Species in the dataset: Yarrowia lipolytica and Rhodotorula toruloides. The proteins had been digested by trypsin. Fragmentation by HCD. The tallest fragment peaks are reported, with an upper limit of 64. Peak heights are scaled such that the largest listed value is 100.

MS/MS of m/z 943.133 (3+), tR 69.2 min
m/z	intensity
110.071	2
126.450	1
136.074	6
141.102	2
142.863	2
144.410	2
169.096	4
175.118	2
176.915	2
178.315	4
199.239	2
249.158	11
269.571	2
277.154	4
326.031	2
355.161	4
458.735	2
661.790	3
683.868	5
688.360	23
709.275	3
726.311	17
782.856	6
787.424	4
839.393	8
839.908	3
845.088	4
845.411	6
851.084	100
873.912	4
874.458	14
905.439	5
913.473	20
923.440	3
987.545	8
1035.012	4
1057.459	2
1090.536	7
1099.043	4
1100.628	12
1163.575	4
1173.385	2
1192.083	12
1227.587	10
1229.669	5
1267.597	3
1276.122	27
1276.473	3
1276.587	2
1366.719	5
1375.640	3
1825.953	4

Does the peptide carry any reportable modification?
No.

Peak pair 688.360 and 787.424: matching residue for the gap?
The gap comes to 99.064. The residue that fits is valine (V), residue mass 99.068.

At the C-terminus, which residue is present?
That is arginine (R).

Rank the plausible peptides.
1. LYPAGEQNEPAYQHELLSVPTSLDR, near certain

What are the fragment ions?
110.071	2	imm. H
126.450	1	?
136.074	6	imm. Y
141.102	2	internal PA-CO
142.863	2	?
144.410	2	?
169.096	4	internal PA
175.118	2	y1
176.915	2	?
178.315	4	?
199.239	2	?
249.158	11	a2
269.571	2	?
277.154	4	b2
326.031	2	?
355.161	4	internal PAGE
458.735	2	?
661.790	3	?
683.868	5	y12++
688.360	23	y6
709.275	3	?
726.311	17	?
782.856	6	?
787.424	4	y7
839.393	8	?
839.908	3	?
845.088	4	?
845.411	6	?
851.084	100	y23+++
873.912	4	?
874.458	14	y8
905.439	5	y24+++
913.473	20	y16++
923.440	3	?
987.545	8	y9
1035.012	4	y18++
1057.459	2	?
1090.536	7	y19-NH3++
1099.043	4	y19++
1100.628	12	y10
1163.575	4	y20++
1173.385	2	?
1192.083	12	y21++
1227.587	10	y22++
1229.669	5	y11
1267.597	3	y23-NH3++
1276.122	27	y23++
1276.473	3	?
1276.587	2	?
1366.719	5	y12
1375.640	3	?
1825.953	4	y16